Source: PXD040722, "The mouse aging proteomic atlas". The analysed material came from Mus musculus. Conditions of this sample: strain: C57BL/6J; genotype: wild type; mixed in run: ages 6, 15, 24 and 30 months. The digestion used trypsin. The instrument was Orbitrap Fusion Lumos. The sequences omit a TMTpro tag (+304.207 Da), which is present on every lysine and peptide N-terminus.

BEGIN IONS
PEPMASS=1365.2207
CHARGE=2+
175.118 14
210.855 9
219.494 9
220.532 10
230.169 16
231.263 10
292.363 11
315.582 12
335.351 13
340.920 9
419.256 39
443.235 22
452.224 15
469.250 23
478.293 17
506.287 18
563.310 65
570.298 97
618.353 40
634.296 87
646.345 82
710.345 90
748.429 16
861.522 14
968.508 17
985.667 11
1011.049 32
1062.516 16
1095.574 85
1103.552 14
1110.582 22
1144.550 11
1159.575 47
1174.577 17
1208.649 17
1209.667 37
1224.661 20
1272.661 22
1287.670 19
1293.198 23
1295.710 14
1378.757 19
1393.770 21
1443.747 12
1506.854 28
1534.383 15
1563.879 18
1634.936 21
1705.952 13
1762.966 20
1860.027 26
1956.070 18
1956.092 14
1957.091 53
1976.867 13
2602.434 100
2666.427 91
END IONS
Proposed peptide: NSGM(ox)PPGAAAIAVLPVTLDTPM(ox)NR, 99%
Modifications: oxidation on M4 and oxidation on M22
Molecular formula: C111[13C]7H198N30[15N]2O37S2
Theoretical neutral mass: 2728.4213 Da
Precursor error: +2.0 ppm
Share of listed intensity explained: 53%
Bond coverage: 12 of 23
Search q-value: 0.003
Protein match: Dihydropteridine reductase (Qdpr, Q8BVI4)
Protein positions: 165-188
Protein's organism: Mus musculus
Peaks accounted for: 175.118: y1, 634.296: y5, 1062.516: y9, 1159.575: y10, 1272.661: y11, 419.256: b1, 506.287: b2, 563.310: b3, 710.345: b4, 1103.552: b9, 1174.577: b10, 1287.670: b11, 469.250: y4-CH4SO, 570.298: y5-CH4SO, 1095.574: y10-CH4SO, 1378.757: y13-CH4SO, 1956.092: y20-CH4SO, 646.345: b4-CH4SO, 968.508: b8-CH4SO, 1110.582: b10-CH4SO, 1393.770: b13-CH4SO, 1506.854: b14-CH4SO, 478.293: a2